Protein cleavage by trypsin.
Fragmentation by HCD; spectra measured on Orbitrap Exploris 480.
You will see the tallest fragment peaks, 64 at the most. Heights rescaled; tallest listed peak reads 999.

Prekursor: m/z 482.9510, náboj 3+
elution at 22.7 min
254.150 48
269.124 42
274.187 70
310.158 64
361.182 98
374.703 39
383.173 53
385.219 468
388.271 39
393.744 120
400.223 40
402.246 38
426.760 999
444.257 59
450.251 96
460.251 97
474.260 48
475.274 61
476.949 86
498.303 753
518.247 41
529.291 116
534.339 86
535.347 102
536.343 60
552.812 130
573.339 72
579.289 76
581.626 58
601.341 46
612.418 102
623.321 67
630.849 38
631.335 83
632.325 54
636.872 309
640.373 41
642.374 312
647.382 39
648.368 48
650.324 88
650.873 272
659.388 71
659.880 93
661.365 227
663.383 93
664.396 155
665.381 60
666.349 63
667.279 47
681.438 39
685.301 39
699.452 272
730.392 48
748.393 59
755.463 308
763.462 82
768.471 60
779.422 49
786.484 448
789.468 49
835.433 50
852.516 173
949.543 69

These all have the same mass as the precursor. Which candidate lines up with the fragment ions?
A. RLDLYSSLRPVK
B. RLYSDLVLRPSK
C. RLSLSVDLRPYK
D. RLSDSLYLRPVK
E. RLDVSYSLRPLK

Option A, RLDLYSSLRPVK. b and y ions with a match: 15 for A, 4 for B, 1 for C, 5 for D and 2 for E.

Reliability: almost certain, 99%
Annotated peaks:
m/z 374.703: b6(2+)
m/z 385.219: b3
m/z 393.744: y7(2+)
m/z 444.257: internal SSLR
m/z 475.274: y8(2+)
m/z 476.949: parent-H2O(3+)
m/z 498.303: b4
m/z 552.812: b9(2+)
m/z 601.341: b10(2+)
m/z 612.418: y5
m/z 636.872: y11-H2O(2+)
m/z 650.873: b11(2+)
m/z 661.365: b5
m/z 681.438: y6-H2O
m/z 699.452: y6
m/z 730.392: b6-H2O
m/z 748.393: b6
m/z 768.471: y7-H2O
m/z 786.484: y7
m/z 835.433: b7
m/z 949.543: y8